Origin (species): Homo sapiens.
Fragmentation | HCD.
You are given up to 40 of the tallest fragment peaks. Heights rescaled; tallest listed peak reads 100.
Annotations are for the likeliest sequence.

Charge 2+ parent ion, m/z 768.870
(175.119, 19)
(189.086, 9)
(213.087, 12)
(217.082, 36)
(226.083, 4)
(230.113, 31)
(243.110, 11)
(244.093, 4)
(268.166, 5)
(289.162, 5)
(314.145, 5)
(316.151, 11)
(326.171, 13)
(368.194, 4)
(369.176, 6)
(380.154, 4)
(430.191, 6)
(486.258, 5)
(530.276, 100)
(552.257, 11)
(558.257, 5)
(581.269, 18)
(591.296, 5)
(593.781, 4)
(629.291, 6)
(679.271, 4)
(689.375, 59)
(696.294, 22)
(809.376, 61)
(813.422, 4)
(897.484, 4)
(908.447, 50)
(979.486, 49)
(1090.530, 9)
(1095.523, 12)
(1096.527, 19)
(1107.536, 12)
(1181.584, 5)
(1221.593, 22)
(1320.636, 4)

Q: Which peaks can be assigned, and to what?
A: 175.119 is y(1) +R, 289.162 is y(2) +N, 581.269 is y(4) +YE, 696.294 is y(5) +D, 809.376 is y(6) +L, 908.447 is y(7) +V, 979.486 is y(8) +A, 1107.536 is y(9) +Q, 1221.593 is y(10) +N, 1320.636 is y(11) +V, 217.082 is b(2) +SE, 316.151 is b(3) +V, 430.191 is b(4) +N, 558.257 is b(5) +Q, 629.291 is b(6) +A, 679.271 is y(5)-NH3, 1090.530 is y(9)-NH3, 189.086 is a(2), 226.083 is int(EN-H2O), 243.110 is int(NQ), 244.093 is int(EN), 314.145 is int(NQA)

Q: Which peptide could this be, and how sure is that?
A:
- SEVNQAVLDYENR 99%